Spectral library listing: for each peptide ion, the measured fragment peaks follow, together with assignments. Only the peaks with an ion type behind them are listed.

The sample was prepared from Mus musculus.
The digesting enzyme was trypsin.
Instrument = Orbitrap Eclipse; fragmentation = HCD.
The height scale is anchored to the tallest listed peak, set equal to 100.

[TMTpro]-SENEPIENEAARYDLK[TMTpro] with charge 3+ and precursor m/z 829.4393
305.215[71%] whole tag
392.246[22%] b1
451.320[100%] y1
521.289[17%] b2
564.404[47%] y2
635.332[31%] b3
679.430[15%] y3
692.381[22%] y9++
736.380[19%] a4
764.375[69%] b4
842.494[16%] y4
861.971[29%] y12++
862.473[37%] y12++ isotope
961.957[23%] b14++
1383.748[14%] y9
1722.929[17%] y12
1723.932[32%] y12 isotope
ID confidence: high

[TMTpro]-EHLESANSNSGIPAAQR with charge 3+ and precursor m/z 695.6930
110.071[12%] Imm-H
175.119[14%] y1
202.082[7%] int NS
240.134[5%] int PAA
271.656[9%] y5++
286.151[4%] y2-NH3
286.162[50%] b2++
303.177[3%] y2
305.214[3%] whole tag
342.703[22%] b3++
357.188[4%] y3-NH3
368.192[6%] int PAAQ
374.214[6%] y3
407.225[47%] b4++
434.257[39%] b1
441.735[39%] b5-H2O++
445.251[10%] y4
450.741[32%] b5++
477.254[19%] b6-H2O++
486.259[9%] b6++
525.278[21%] y5-NH3
534.276[3%] b7-H2O++
542.304[100%] y5
543.280[13%] b7++
571.316[73%] b2
577.792[7%] b8-H2O++
586.797[8%] b8++
634.813[3%] b9-H2O++
635.306[4%] b9-NH3++
655.388[6%] y6
656.404[6%] a3
678.328[4%] b10-H2O++
684.399[15%] b3
706.840[3%] b11-H2O++
707.333[4%] b11-NH3++
712.410[27%] y7
799.442[29%] y8
813.442[16%] b4
882.463[4%] b5-H2O
896.459[5%] y9-NH3
900.475[7%] b5
913.484[24%] y9
953.501[4%] b6-H2O
971.510[6%] b6
983.492[3%] y10-NH3
1000.516[26%] y10
1085.552[4%] b7
1097.532[7%] y11-NH3
1114.558[21%] y11
1168.570[4%] y12-NH3
1185.595[8%] y12
1255.601[6%] y13-NH3
1272.627[12%] y13
1384.644[3%] y14-NH3
1401.669[5%] y14
ID confidence: high

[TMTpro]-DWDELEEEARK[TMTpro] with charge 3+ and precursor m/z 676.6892
159.092[33%] Imm-W
305.215[86%] whole tag
339.733[29%] y3++
392.246[90%] a1
404.254[17%] y4++
420.241[51%] b1
451.320[100%] y1
468.775[24%] y5++
589.839[15%] y7++
654.359[37%] y8++
721.347[57%] b3
804.913[47%] y10++
850.389[54%] b4
963.472[18%] b5
1092.515[18%] b6
1178.667[15%] y7
ID confidence: high

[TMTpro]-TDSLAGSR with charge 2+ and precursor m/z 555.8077
112.087[10%] Imm-R-NH3
158.092[17%] y1-NH3
175.119[66%] y1
245.125[12%] y2-NH3
262.151[25%] y2
302.146[11%] y3-NH3
305.215[10%] whole tag
319.173[6%] y3
373.183[9%] y4-NH3
390.209[8%] y4
406.262[5%] b1
521.289[22%] b2
546.802[8%] prec-H2O++
572.315[6%] y6-H2O
590.325[100%] y6
608.321[26%] b3
693.410[8%] a4
705.352[8%] y7
721.405[22%] b4
792.442[11%] b5
849.461[10%] b6
ID confidence: high